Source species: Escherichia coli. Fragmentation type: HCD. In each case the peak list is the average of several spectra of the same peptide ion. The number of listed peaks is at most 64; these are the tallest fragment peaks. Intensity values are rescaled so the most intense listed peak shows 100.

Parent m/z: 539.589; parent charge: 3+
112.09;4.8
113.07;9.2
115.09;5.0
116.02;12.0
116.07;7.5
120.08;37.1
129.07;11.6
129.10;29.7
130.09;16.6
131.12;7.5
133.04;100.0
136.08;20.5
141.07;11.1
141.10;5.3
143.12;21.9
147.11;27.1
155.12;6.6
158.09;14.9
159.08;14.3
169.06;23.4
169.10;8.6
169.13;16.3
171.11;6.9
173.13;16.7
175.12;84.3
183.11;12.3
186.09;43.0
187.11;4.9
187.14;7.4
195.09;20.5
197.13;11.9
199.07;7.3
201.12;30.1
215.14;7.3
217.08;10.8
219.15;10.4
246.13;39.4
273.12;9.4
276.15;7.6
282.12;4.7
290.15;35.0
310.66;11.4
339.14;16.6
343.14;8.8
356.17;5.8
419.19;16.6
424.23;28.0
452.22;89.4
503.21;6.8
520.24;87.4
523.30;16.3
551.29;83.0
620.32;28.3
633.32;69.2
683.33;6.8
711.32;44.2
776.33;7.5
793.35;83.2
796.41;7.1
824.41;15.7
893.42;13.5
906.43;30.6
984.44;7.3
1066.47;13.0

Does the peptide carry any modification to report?
Yes. Present: carbamidomethylation on C7 and carbamidomethylation on C9.

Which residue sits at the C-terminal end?
Arginine, R.

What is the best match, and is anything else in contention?
HGSGIVC[Carbamidomethyl]LC[Carbamidomethyl]ITEDR
Estimated confidence: 99%

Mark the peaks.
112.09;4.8 imm. R-NH3
113.07;9.2 ?
115.09;5.0 ?
116.02;12.0 ?
116.07;7.5 ?
120.08;37.1 ?
129.07;11.6 ?
129.10;29.7 ?
130.09;16.6 ?
131.12;7.5 ?
133.04;100.0 imm. C(cam)
136.08;20.5 ?
141.07;11.1 ?
141.10;5.3 ?
143.12;21.9 internal GI-CO
147.11;27.1 ?
155.12;6.6 ?
158.09;14.9 y1-NH3+
159.08;14.3 ?
169.06;23.4 ?
169.10;8.6 ?
169.13;16.3 ?
171.11;6.9 internal GI
173.13;16.7 ?
175.12;84.3 y1+
183.11;12.3 ?
186.09;43.0 ?
187.11;4.9 ?
187.14;7.4 internal IT-CO
195.09;20.5 b2+
197.13;11.9 internal IT-H2O
199.07;7.3 ?
201.12;30.1 ?
215.14;7.3 internal IT
217.08;10.8 ?
219.15;10.4 ?
246.13;39.4 ?
273.12;9.4 y2-NH3+
276.15;7.6 b6++
282.12;4.7 b3+
290.15;35.0 y2+
310.66;11.4 ?
339.14;16.6 b4+
343.14;8.8 ?
356.17;5.8 b7++
419.19;16.6 y3+
424.23;28.0 a5+
452.22;89.4 b5+
503.21;6.8 y4-NH3+
520.24;87.4 y4+
523.30;16.3 a6+
551.29;83.0 b6+
620.32;28.3 ?
633.32;69.2 y5+
683.33;6.8 a7+
711.32;44.2 b7+
776.33;7.5 y6-NH3+
793.35;83.2 y6+
796.41;7.1 a8+
824.41;15.7 b8+
893.42;13.5 ?
906.43;30.6 y7+
984.44;7.3 b9+
1066.47;13.0 y8+

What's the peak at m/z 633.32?
The identity of the m/z 633.32 peak is y5+: the last 5 residues (ITEDR), charge 1+.